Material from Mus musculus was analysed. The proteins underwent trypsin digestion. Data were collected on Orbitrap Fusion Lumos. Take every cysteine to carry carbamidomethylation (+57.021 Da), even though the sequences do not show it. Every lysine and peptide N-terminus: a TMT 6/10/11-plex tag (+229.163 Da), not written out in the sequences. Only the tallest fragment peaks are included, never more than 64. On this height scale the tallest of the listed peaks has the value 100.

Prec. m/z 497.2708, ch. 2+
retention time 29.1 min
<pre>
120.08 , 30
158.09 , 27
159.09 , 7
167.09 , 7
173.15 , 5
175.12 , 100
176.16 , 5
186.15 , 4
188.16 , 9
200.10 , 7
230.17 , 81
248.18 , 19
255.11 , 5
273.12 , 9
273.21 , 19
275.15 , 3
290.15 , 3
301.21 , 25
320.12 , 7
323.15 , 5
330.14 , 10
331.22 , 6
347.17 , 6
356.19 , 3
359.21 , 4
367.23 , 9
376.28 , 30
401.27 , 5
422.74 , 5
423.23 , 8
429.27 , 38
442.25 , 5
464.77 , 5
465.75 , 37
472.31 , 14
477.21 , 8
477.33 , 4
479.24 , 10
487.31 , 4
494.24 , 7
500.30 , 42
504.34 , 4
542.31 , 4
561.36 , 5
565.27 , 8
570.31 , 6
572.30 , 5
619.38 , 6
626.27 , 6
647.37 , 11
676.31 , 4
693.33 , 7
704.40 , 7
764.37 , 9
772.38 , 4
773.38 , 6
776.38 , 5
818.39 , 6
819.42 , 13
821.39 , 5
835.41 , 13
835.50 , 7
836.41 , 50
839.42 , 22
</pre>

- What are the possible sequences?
  AQAFGDR
Match probability: 0.99

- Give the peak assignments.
  120.08 is immonium F, 158.09 is y1-17, 175.12 is y1, 200.10 is internal-QA, 230.17 is cleaved tag, 273.12 is y2-17, 273.21 is a1, 290.15 is y2, 301.21 is b1, 320.12 is internal-FGD, 330.14 is y3-17, 347.17 is y3, 401.27 is a2, 429.27 is b2, 472.31 is a3, 477.21 is y4-17, 494.24 is y4, 500.30 is b3, 565.27 is y5, 619.38 is a4, 647.37 is b4, 676.31 is y6-17, 693.33 is y6, 704.40 is b5, 819.42 is b6

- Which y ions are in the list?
  y1, y2, y3, y4, y5 and y6.

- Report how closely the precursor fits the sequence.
  theoretical_mz=497.2694; error=+2.8 ppm.

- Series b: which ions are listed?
  b1, b2, b3, b4, b5 and b6.

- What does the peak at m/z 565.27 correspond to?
  The peak at m/z 565.27 is assigned to y5, which represents the last 5 residues (AFGDR), charge 1+.